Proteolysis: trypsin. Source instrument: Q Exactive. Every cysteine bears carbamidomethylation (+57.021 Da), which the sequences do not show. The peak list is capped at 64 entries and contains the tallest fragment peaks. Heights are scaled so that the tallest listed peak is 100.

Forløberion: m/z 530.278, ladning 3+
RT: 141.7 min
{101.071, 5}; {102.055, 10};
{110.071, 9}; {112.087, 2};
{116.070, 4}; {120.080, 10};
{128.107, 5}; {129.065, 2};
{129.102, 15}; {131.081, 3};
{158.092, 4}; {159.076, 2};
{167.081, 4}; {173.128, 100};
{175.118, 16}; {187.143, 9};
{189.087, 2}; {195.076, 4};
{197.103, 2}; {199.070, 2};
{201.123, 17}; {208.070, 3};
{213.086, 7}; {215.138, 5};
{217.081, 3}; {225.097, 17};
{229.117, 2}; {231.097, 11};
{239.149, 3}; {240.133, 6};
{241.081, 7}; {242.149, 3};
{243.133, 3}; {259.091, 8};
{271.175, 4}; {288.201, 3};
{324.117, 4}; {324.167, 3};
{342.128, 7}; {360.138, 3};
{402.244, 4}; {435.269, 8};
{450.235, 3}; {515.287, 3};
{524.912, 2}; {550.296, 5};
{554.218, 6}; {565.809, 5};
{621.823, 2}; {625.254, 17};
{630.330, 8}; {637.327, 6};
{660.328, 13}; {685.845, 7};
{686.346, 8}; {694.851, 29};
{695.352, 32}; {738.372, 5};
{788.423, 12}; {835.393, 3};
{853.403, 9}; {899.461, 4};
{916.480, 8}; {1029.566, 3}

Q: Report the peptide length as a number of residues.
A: The peptide has 13 residues.

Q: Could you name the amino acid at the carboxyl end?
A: R (arginine).

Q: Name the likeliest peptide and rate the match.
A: SLEETLQKEENLR 99%

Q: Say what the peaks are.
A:
  101.071 imm Q
  102.055 imm E
  112.087 imm R-NH3
  158.092 y1-NH3
  173.128 a2
  175.118 y1
  187.143 int TL-CO
  201.123 b2
  213.086 int ET-H2O
  215.138 int TL
  231.097 int ET
  241.081 int EE-H2O
  242.149 int LQ
  243.133 int LE
  259.091 int EE
  271.175 y2-NH3
  288.201 y2
  342.128 int EET-H2O
  360.138 int EET
  402.244 y3
  450.235 y7-NH3++
  515.287 y8++
  565.809 y9++
  621.823 y10-NH3++
  630.330 y10++
  660.328 y5
  685.845 y11-H2O++
  686.346 y11-H2O++ isotope
  694.851 y11++
  695.352 y11++ isotope
  788.423 y6
  899.461 y7-NH3
  916.480 y7
  1029.566 y8
Looks chimeric with: SHVDDAIDTSDFIR, charge 3, m/z 530.92; its peaks: b2 225.097, b3 324.167, y3 435.269, y4 550.296, b5 554.218, b6 625.254, y5 637.327, y6 738.372, y7 853.403